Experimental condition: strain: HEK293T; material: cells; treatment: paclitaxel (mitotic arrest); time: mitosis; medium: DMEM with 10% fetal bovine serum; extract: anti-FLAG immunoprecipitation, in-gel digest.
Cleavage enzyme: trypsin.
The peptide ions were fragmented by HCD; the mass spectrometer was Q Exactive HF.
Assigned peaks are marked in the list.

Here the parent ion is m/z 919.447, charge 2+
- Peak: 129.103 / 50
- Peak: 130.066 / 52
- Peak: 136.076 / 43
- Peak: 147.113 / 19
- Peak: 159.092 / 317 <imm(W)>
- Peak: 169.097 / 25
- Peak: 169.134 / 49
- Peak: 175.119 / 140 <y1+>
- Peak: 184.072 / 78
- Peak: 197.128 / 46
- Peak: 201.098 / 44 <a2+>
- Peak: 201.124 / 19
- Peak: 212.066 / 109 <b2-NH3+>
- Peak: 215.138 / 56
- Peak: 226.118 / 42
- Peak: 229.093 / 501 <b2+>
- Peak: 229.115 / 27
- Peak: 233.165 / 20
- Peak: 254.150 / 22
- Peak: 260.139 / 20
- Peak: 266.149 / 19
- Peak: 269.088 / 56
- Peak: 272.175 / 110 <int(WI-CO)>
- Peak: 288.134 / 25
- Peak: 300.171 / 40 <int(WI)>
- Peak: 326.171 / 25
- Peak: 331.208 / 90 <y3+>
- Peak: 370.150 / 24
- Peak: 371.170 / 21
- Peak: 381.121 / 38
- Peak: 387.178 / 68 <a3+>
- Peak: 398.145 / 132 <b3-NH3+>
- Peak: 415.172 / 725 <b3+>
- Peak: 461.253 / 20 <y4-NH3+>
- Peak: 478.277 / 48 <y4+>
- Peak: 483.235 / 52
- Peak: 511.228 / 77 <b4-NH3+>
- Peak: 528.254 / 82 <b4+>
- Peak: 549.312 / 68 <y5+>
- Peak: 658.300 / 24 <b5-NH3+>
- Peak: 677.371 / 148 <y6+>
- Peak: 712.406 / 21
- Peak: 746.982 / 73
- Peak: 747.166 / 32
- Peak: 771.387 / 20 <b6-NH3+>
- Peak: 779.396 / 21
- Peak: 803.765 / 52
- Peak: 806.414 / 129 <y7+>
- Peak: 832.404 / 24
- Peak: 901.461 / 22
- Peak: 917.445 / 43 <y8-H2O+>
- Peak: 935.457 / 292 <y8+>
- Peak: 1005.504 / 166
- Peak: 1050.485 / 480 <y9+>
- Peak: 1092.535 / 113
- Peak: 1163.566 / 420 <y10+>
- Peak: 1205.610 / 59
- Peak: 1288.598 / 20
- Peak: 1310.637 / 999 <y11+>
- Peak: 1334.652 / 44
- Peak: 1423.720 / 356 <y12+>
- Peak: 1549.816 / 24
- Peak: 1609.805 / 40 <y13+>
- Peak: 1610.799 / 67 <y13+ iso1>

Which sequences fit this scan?
  NNWIFIDEEQAFGVR	99%

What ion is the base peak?
m/z 1310.637 is due to y11+, that is, the last 11 residues (FIDEEQAFGVR), charge 1+.